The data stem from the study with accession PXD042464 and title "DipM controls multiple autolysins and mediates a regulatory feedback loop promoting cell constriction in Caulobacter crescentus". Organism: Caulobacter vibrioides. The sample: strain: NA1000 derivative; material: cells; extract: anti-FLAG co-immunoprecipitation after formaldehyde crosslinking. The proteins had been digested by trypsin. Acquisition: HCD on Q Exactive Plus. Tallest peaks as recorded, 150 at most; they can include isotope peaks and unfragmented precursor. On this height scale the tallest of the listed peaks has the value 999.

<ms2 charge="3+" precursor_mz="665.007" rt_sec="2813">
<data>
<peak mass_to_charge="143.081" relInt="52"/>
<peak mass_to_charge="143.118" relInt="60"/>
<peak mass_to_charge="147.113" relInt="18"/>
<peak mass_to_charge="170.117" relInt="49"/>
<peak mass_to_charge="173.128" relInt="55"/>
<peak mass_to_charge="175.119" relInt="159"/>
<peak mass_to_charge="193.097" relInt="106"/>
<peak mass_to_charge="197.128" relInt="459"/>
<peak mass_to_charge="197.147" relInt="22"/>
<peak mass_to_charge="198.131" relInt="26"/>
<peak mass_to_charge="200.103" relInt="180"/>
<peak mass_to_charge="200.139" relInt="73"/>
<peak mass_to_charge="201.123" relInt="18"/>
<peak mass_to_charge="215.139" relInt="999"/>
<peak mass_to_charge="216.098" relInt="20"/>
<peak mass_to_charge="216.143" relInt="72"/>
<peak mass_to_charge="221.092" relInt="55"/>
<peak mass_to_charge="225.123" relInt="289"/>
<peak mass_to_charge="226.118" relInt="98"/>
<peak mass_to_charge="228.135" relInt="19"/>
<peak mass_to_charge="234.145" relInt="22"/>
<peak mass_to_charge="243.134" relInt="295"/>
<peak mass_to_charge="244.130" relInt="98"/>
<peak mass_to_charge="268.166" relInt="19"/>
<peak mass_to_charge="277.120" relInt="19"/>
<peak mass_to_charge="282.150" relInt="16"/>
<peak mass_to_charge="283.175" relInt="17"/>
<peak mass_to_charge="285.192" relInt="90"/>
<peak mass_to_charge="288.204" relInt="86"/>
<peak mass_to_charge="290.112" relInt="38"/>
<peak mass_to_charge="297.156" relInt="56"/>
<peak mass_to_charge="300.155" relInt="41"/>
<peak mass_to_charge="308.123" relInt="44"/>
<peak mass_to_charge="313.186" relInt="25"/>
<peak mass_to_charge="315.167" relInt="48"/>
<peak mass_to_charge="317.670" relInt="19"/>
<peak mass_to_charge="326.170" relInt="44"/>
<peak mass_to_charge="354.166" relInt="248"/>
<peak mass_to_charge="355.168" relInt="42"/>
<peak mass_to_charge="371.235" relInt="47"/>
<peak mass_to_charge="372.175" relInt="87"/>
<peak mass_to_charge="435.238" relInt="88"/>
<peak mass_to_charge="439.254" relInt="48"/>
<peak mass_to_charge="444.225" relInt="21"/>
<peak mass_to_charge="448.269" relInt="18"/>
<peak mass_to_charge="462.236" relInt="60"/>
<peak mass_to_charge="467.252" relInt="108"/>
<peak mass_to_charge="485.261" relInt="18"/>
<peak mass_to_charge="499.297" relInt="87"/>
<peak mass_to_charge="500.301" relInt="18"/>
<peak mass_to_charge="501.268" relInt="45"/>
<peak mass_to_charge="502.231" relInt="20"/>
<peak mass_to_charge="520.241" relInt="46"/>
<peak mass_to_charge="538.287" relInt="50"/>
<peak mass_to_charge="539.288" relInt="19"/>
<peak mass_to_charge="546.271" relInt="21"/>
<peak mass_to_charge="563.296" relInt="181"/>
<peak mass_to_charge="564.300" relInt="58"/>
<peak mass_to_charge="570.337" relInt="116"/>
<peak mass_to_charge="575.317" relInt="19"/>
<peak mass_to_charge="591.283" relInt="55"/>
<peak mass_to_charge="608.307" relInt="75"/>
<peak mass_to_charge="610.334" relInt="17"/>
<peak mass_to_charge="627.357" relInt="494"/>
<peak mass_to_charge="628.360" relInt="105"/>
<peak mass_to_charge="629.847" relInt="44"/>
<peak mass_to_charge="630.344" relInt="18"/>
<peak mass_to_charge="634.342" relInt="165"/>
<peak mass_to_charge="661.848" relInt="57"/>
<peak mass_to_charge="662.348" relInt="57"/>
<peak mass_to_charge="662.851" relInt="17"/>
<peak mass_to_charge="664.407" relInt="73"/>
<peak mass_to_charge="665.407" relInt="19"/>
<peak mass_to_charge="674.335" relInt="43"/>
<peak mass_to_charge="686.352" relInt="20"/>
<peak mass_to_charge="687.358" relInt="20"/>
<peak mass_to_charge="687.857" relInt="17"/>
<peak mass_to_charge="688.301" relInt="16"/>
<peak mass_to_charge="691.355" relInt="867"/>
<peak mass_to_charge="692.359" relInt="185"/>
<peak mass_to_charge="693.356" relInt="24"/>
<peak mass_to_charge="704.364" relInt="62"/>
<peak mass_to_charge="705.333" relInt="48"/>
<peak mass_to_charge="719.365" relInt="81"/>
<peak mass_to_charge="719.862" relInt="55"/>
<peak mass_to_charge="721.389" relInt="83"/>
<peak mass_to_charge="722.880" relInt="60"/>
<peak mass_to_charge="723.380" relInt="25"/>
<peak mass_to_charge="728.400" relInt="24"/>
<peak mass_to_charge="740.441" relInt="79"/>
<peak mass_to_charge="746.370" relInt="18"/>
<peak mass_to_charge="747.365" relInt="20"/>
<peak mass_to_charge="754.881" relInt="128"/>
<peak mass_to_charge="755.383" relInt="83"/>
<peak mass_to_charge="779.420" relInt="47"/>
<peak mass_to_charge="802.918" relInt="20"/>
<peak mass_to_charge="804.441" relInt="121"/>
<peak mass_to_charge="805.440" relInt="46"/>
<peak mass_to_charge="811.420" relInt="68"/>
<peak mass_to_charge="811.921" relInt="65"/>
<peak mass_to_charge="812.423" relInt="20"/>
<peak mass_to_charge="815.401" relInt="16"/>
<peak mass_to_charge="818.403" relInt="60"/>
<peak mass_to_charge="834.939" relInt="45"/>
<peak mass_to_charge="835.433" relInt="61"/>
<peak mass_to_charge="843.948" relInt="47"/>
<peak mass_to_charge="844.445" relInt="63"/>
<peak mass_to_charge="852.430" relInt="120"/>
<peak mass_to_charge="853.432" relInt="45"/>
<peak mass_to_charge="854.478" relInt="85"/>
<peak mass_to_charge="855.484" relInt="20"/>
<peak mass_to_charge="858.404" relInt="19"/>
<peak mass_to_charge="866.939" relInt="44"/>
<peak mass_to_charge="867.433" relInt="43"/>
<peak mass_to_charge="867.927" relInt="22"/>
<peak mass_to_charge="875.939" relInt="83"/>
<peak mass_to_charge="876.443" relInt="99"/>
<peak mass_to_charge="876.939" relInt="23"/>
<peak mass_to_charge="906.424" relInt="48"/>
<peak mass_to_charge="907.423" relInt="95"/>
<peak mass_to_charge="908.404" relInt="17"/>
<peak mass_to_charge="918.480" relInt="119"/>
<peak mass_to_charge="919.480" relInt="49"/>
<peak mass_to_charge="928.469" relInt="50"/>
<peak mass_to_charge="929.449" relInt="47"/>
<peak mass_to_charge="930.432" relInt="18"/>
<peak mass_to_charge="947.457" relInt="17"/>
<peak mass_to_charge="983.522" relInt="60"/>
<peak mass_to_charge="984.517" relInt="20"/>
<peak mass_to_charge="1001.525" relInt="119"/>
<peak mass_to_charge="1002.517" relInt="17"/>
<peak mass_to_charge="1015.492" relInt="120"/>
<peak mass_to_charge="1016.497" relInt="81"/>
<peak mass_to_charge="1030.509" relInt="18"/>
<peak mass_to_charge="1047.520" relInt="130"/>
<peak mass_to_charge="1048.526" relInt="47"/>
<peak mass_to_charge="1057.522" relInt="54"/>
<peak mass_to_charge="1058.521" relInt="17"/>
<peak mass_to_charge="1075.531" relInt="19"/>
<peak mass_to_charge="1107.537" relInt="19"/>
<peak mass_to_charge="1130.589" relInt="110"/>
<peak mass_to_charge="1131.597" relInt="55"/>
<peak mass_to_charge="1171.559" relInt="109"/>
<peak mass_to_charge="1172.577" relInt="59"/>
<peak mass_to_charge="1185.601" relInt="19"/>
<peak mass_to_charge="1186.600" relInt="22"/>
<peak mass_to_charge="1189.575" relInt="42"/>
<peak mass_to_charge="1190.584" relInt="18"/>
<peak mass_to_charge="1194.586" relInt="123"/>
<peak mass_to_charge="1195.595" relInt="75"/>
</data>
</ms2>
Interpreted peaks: y1+ (175.12), y2+ (288.20), y3+ (435.24), y4+ (563.30), y4++ (282.15), y5+ (634.34), y5++ (317.67), y6+ (691.36), y7+ (804.44), y8+ (918.48), y9+ (1047.52), y10+ (1194.59), y11++ (661.85), y12++ (719.37), y13++ (754.88), y14++ (811.42), y15++ (875.94), b2+ (243.13), b3+ (372.18), b4+ (485.26), b9+ (1075.53), b10+ (1189.58), y4-CH4SO+ (499.30), y4-NH3+ (546.27), y5-CH4SO+ (570.34), y6-CH4SO+ (627.36), y6-NH3+ (674.34), y7-CH4SO+ (740.44), y8-CH4SO+ (854.48), y9-CH4SO+ (983.52), y9-NH3+ (1030.51), y10-CH4SO+ (1130.59), y11-CH4SO++ (629.85), y12-CH4SO++ (687.36), y13-CH4SO++ (722.88), y13-NH3++ (746.37), y14-CH4SO++ (779.42), y14-NH3++ (802.92), y15-CH4SO++ (843.95), y15-H2O++ (866.94), b2-H2O+ (225.12), b3-H2O+ (354.17), b4-H2O+ (467.25), b5-H2O+ (538.29), b8-H2O+ (928.47), b8-NH3+ (929.45), b9-H2O+ (1057.52), b10-H2O+ (1171.56), a2+ (215.14), int(NL-CO) (200.14), int(NL) (228.14), int(DK) (244.13), int(FE) (277.12), int(LAD) (300.16), int(ADK) (315.17), int(ADKF) (462.24), int(DKFE) (520.24), a2+ M+1 (216.14), b3-H2O+ M+1 (355.17), y4-CH4SO+ M+1 (500.30), b5-H2O+ M+1 (539.29), y4+ M+1 (564.30), y6-CH4SO+ M+1 (628.36), y11-CH4SO++ M+1 (630.34), y11++ M+1 (662.35), y11++ M+2 (662.85), y12-CH4SO++ M+1 (687.86), y6+ M+1 (692.36), y6+ M+2 (693.36), y12++ M+1 (719.86), y13-CH4SO++ M+1 (723.38), y13++ M+1 (755.38), y7+ M+1 (805.44), y14++ M+1 (811.92), y14++ M+2 (812.42), y15-CH4SO++ M+1 (844.45), y8-CH4SO+ M+1 (855.48), y15-H2O++ M+1 (867.43), y15++ M+1 (876.44), y15++ M+2 (876.94), y8+ M+1 (919.48), y9-CH4SO+ M+1 (984.52), y9+ M+1 (1048.53), b9-H2O+ M+1 (1058.52), y10-CH4SO+ M+1 (1131.60), b10+ M+1 (1190.58), y10+ M+1 (1195.60)
Match: EIELADKFENLGAQM[Oxidation]IR
Conf.: very high
Modified residues: oxidation on M15
Formula: C86H141N23O29S
Calculated monoisotopic mass: 1991.9986 Da
Backbone bonds with an ion: 15 of 16
From protein: Chaperonin GroEL (groEL, B8H163)
Location: 59-75
Organism: Caulobacter vibrioides
Probable second peptide in the scan: AAGLYMIC[Carbamidomethyl]TISK [z=2] - b2+ (143.08), y1+ (147.11), b3+ (200.10), y2+ (234.15), b4+ (313.19), y5+ (608.31), y6+ (721.39), y7+ (852.43), y8+ (1015.49), y10+ (1185.60)